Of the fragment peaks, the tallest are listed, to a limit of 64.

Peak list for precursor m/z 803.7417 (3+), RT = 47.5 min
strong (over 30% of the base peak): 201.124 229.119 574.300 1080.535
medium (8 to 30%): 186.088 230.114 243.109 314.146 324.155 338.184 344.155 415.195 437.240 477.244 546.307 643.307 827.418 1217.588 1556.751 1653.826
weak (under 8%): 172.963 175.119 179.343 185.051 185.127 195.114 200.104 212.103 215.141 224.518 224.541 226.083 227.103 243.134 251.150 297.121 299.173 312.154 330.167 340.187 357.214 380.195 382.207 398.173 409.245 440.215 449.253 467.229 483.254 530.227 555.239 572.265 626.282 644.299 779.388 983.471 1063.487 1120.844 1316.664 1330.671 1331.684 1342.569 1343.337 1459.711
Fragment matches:
y1 175.12
y2 338.18
y3 467.23
y8 983.47
y9 1080.54
y10 1217.59
y11 1330.67
y12 1459.71
y13 1556.75
y14 1653.83
y14^2 827.42
b2 229.12
b3 330.17
b5 572.27
b6 643.31
b3-H2O 312.15
b4-H2O 440.22
b5-NH3 555.24
b6-NH3 626.28
a2 201.12
int. AI 185.13
int. NA 186.09
int. PP 195.11
int. TQ-H2O 212.10
int. IT 215.14
int. PE 227.10
int. TQ 230.11
int. QN 243.11
int. EL 243.13
int. LH 251.15
int. NAI 299.17
int. QNA 314.15
int. PPE 324.16
int. PEL 340.19
int. TQN 344.16
int. ELH 380.20
int. TQNA 415.20
int. IPPE 437.24
int. PELH 477.24
int. PPELH 574.30
y11 13C 1331.68
Proposed sequence: DITQNAIPPELHPSNTTIEYR
Est. probability: 0.99
PTMs: none | Formula: C105H165N29O36 | Error: +2.5 ppm | Bonds covered: 14 of 20 | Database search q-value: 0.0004 | Species: Sordaria macrospora

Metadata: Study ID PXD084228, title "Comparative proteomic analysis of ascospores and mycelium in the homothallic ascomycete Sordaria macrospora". Sample origin: Sordaria macrospora. Conditions of this sample: genotype: wild type; medium: SWG medium. Enzyme used for proteolysis: trypsin. Instrument and fragmentation method: Q Exactive HF, HCD.